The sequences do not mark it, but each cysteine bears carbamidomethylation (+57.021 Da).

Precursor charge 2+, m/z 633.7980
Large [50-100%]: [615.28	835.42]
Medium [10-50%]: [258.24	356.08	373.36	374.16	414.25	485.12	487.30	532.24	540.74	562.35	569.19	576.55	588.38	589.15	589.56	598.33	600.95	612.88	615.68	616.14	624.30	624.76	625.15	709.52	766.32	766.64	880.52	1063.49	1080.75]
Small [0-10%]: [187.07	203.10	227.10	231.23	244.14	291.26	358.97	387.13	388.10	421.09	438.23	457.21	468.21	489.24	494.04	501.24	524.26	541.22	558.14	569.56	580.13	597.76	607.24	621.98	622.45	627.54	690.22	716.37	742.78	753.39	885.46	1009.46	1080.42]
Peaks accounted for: y3 +GSK at 291.26 | y4 +F at 438.23 | y7 +PSS at 709.52 | y8 +G at 766.32 | y9 +N at 880.52 | y10 +E at 1009.46 | y11 +A at 1080.75 | y11²⁺ at 540.74 | b2 +SV at 187.07 | b3 +A at 258.24 | b4 +E at 387.13 | b5 +N at 501.24 | y11-NH3 at 1063.49 | precursor-H2O²⁺ at 624.30
Proposed peptide: SVAENGPSSFGSK (secure)
Elemental formula: C53H83N15O21
Precursor error: -5.8 ppm
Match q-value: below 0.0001
Protein match: Uncharacterized protein (AB1Y20_007223, A0AB34IWW6)
Organism: Prymnesium parvum

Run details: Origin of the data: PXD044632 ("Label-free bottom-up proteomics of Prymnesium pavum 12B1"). This sample is of Prymnesium parvum origin. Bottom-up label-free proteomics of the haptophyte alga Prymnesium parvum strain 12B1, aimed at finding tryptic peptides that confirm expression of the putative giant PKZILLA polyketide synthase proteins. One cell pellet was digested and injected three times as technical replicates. Sample conditions: strain: 12B1; material: lyophilized cell pellet; extract: tryptic peptides (urea/SDS lysate). Proteolysis: trypsin. How were the spectra acquired? On Orbitrap Fusion, using CID. Expect fragment mass errors of up to 0.5 m/z.